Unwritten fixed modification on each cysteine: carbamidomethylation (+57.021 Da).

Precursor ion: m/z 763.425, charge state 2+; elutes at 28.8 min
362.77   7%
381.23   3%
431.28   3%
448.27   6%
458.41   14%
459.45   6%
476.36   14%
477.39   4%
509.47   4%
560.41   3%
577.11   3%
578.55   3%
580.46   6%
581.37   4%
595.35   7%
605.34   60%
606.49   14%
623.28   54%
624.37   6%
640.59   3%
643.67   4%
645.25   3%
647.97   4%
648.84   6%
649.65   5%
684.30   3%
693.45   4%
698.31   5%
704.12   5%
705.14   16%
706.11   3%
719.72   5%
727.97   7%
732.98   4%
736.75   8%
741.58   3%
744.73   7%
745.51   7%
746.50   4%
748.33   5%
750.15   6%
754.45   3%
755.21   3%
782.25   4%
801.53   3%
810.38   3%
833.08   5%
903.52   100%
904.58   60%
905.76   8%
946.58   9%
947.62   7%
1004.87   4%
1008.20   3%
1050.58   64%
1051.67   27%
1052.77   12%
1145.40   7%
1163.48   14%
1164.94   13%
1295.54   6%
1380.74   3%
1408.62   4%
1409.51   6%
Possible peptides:
- TGGFLFPILAQSFK (almost certain)
Modifications: none | Molecular formula: C75H112N16O18 | Calculated mass: 1524.8341 Da | Matched intensity: 68% | Backbone bonds with an ion: 6 of 13 | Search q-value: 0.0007 | From protein: ATP-dependent RNA helicase DED1 (LEL_07596, A0A162KIZ3) | Precursor neutral mass: 1524.835 Da
Ion assignments:
y3 381.23
y5 580.46
y6 693.45
y8 903.52
y9 1050.58
y10 1163.48
b5 476.36
b6 623.28
b9 946.58
b5-H2O 458.41
b6-H2O 605.34
a5 448.27
a6 595.35
precursor-H2O^2 754.45
b5-H2O isotope 459.45
b5 isotope 477.39
b6-H2O isotope 606.49
b6 isotope 624.37
y8 isotope 904.58
b9 isotope 947.62
y9 isotope 1051.67

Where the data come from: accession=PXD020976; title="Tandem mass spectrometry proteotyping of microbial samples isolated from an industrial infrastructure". Digestion protease: trypsin. Measured on LTQ Orbitrap. Fragments were measured at unit resolution, so match them within 0.5 m/z.